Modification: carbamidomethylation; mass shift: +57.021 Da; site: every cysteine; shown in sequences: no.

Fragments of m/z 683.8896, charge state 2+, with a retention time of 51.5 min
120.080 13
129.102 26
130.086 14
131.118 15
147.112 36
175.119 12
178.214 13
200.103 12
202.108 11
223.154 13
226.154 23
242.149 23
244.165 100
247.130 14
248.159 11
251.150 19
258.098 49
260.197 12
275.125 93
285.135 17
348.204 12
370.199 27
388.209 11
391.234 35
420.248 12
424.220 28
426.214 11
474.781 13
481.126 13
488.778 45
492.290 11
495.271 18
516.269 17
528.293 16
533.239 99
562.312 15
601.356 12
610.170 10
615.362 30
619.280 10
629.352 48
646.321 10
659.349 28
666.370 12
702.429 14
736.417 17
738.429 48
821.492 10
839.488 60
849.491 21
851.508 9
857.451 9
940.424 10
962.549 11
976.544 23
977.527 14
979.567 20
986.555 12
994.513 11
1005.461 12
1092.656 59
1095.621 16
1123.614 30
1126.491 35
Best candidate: HHLQIPIHFPK (confidence 99%)
PTMs: none
Molecular formula: C66H99N19O13
Theoretical neutral mass: 1365.7670 Da
Cleavages seen: 9 of 10
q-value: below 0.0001
Taxon: Homo sapiens
Annotation: 120.080 imm. F; 129.102 y1-H2O; 130.086 y1-NH3; 147.112 y1; 223.154 internal HL-CO; 226.154 y2-H2O; 242.149 internal LQ; 244.165 y2; 247.130 a2; 251.150 internal HL; 275.125 b2; 285.135 internal HF; 348.204 internal PIH; 370.199 b3-H2O; 388.209 b3; 391.234 y3; 420.248 b7^2; 488.778 b8^2; 492.290 internal HLQI; 495.271 internal PIHF; 516.269 b4; 528.293 y4; 562.312 b9^2; 601.356 a5; 615.362 y10^2; 629.352 b5; 738.429 y6; 839.488 b7; 851.508 y7; 962.549 y8-NH3; 976.544 b8; 979.567 y8; 1092.656 y9; 1095.621 a9; 1123.614 b9

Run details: The sample was sourced from Homo sapiens. Recorded for this sample: material: retinal pigment epithelium, organelle-enriched fraction; clinical group: no AMD (Minnesota Grading System stage 1). Proteolysis: trypsin. Spectra were acquired on Orbitrap Fusion Lumos.